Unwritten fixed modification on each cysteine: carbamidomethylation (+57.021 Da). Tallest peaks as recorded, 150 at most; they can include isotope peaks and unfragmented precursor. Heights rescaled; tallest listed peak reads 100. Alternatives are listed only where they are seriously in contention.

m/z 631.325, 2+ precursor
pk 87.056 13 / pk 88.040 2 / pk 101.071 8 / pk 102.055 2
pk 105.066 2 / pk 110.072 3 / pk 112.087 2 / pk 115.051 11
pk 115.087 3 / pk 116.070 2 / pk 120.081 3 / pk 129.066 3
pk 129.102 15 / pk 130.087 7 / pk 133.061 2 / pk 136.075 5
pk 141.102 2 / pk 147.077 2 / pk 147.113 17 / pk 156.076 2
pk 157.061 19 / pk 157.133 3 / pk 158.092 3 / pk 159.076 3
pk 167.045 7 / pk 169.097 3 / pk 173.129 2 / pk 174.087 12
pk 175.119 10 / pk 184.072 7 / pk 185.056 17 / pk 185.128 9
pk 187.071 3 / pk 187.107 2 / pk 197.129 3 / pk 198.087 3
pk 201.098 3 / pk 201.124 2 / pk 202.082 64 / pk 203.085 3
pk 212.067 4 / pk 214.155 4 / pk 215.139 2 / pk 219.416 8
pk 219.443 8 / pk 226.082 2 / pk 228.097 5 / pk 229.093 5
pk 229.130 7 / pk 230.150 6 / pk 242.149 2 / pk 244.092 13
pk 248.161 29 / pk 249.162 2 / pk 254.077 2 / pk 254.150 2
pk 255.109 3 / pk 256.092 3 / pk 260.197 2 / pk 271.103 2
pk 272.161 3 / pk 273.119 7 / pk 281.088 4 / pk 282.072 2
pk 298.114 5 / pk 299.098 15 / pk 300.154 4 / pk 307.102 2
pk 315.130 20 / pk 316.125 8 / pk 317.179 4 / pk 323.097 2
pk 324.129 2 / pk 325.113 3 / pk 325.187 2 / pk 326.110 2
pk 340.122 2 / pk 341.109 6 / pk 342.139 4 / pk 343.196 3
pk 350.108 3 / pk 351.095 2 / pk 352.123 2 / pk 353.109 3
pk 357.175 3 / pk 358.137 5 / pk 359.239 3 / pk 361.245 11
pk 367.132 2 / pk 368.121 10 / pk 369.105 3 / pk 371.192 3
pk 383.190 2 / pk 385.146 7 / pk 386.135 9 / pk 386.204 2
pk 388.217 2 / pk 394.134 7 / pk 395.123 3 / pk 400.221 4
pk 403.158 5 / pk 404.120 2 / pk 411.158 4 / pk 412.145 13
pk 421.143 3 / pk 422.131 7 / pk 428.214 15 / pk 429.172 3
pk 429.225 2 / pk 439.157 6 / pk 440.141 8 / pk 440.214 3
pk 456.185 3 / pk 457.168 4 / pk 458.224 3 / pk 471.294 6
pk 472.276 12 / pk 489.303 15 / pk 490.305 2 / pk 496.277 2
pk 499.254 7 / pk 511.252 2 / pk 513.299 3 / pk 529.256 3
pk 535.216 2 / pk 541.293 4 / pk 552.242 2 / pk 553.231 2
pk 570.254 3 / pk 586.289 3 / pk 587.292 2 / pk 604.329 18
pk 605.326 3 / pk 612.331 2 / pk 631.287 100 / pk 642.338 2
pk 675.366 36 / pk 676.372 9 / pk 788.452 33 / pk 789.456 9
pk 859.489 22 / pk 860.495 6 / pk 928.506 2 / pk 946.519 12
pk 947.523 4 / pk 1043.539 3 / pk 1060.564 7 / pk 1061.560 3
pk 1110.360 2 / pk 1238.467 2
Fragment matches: 147.113 (y1 +K); 248.161 (y2 +T); 361.245 (y3 +I); 489.303 (y4 +Q); 604.329 (y5 +D); 675.366 (y6 +A); 788.452 (y7 +L); 859.489 (y8 +A); 946.519 (y9 +S); 1060.564 (y10 +N); 202.082 (b2 +SN); 316.125 (b3 +N); 403.158 (b4 +S); 129.102 (y1-H2O); 130.087 (y1-NH3); 230.150 (y2-H2O); 471.294 (y4-H2O); 472.276 (y4-NH3); 928.506 (y9-H2O); 1043.539 (y10-NH3); 184.072 (b2-H2O); 185.056 (b2-NH3); 298.114 (b3-H2O); 299.098 (b3-NH3); 385.146 (b4-H2O); 386.135 (b4-NH3); 456.185 (b5-H2O); 457.168 (b5-NH3); 570.254 (b6-NH3); 174.087 (a2); 157.133 (internal-AL-CO); 159.076 (internal-SA); 185.128 (internal-AL); 187.071 (internal-AD); 197.129 (internal-IT-H2O); 201.098 (internal-NN-CO); 214.155 (internal-QI-CO); 215.139 (internal-IT); 229.093 (internal-NN); 242.149 (internal-QI); 244.092 (internal-DQ); 254.150 (internal-SAL-H2O); 255.109 (internal-NSA-H2O); 272.161 (internal-SAL); 273.119 (internal-NSA); 300.154 (internal-LAD); 315.130 (internal-ADQ); 325.187 (internal-QIT-H2O); 343.196 (internal-QIT); 357.175 (internal-DQI); 371.192 (internal-ALAD); 386.204 (internal-NSAL); 428.214 (internal-LADQ); 458.224 (internal-DQIT); 87.056 (imm. N); 88.040 (imm. D); 101.071 (imm. Q); 203.085 (b2 iso1); 249.162 (y2 iso1); 490.305 (y4 iso1); 676.372 (y6 iso1); 789.456 (y7 iso1); 860.495 (y8 iso1); 947.523 (y9 iso1); 1061.560 (y10 iso1)
Candidate sequences:
1. SNNSALADQITK 99%
Mods: none
Calculated mass: 1260.6310 Da
Explained intensity: 59%
Bond coverage: 10 of 11
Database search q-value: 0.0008
Protein match: L-dopachrome isomerase (PF3D7_1229400, Q8I5C5)
Protein positions: 72-83
Observed mass: 1260.635 Da

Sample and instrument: Origin (species): Plasmodium falciparum 3D7. Protease: trypsin. Instrument used: Q Exactive HF. Fragmentation used: HCD.